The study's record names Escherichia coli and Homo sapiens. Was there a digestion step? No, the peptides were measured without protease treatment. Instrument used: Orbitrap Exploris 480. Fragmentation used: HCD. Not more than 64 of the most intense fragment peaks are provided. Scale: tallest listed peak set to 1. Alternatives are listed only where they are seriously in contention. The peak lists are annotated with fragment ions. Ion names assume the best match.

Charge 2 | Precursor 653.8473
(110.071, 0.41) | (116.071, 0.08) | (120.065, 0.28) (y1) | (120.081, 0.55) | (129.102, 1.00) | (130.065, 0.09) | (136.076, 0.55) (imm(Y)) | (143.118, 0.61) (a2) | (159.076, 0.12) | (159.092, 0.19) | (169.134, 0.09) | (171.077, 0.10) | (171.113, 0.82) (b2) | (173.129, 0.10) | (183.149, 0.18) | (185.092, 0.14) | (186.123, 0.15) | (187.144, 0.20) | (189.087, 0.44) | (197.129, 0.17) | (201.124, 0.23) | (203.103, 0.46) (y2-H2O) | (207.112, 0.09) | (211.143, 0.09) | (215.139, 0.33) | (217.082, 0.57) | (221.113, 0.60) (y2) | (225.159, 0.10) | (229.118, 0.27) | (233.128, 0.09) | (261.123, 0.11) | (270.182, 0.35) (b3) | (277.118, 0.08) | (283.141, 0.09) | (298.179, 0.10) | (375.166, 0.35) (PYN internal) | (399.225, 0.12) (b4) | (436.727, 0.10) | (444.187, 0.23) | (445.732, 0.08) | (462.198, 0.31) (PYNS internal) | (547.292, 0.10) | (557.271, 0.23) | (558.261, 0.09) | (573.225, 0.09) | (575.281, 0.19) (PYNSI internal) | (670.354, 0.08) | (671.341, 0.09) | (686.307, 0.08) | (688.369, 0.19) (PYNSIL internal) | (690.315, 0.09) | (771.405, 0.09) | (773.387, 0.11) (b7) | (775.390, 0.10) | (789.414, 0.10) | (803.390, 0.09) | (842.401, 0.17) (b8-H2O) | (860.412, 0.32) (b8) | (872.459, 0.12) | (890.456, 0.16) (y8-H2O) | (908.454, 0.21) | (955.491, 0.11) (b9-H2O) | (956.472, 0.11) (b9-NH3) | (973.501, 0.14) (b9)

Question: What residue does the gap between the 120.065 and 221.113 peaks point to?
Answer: The difference is 101.048, which corresponds to threonine (T), residue mass 101.048.

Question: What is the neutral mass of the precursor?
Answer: It is 1305.680 Da, since (m/z − 1.00728) × 2 gives that value.

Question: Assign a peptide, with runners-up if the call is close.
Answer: AVVEPYNSILTT (99%)